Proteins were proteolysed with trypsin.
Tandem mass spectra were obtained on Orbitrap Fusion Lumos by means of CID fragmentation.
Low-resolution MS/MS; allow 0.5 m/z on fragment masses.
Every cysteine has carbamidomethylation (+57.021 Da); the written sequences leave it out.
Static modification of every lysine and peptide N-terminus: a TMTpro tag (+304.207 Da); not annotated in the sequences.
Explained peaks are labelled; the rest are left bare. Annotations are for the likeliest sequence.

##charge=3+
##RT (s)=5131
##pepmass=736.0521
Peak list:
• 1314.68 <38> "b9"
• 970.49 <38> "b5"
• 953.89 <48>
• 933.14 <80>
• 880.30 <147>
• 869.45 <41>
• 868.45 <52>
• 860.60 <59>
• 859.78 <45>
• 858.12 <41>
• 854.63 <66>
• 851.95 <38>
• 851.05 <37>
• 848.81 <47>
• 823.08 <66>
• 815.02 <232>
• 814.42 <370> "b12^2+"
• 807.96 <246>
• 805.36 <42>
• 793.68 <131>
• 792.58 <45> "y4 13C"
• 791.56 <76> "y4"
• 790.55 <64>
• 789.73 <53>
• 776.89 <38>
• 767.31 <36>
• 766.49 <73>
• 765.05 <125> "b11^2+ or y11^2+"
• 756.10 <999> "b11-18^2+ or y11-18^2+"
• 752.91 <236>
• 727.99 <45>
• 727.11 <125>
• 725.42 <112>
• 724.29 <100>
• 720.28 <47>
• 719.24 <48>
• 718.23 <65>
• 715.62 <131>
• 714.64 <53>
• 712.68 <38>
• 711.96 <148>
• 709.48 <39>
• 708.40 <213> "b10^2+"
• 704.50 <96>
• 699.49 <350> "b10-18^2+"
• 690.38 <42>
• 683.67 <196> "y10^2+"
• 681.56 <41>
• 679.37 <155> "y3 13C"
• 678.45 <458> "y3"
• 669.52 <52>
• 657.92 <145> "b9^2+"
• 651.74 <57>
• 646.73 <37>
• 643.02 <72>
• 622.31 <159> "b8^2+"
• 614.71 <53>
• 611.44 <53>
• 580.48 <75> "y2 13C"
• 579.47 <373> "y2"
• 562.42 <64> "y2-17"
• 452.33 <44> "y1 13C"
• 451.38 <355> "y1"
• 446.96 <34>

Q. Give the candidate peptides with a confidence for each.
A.
1. EEDYESDAATIVQK (prob. 99%)